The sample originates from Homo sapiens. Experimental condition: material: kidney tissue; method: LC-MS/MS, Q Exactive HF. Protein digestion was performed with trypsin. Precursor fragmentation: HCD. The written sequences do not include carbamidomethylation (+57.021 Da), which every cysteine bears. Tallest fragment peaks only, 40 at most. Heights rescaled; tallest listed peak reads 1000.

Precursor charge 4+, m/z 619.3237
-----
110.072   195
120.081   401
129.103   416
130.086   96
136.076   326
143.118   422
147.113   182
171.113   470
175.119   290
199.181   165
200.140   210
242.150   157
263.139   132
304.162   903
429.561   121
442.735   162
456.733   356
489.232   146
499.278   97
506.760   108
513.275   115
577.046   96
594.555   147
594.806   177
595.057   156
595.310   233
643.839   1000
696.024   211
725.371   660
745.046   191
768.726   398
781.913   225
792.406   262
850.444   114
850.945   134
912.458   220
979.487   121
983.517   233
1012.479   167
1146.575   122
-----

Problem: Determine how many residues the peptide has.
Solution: The peptide is 21 residues long.

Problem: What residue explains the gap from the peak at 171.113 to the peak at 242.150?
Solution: gap=71.037; residue=alanine (A); residue mass=71.037

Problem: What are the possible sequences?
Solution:
  VAAFKEEHIYPTIIGTERDER 0.99

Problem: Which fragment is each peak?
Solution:
110.072: imm. H
120.081: imm. F
136.076: imm. Y
143.118: a2
171.113: b2
175.119: y1
242.150: b3
304.162: y2
429.561: y11 3+
456.733: b8 2+
513.275: b9 2+
594.555: y20 4+
594.806: b10 2+
595.310: y10 2+
643.839: y11 2+
696.024: y17 3+
725.371: y12 2+
745.046: y18 3+
768.726: y19 3+
781.913: y13 2+
792.406: y20 3+
850.444: y14 2+
850.945: y14 2+ M+1
912.458: b8
979.487: y16 2+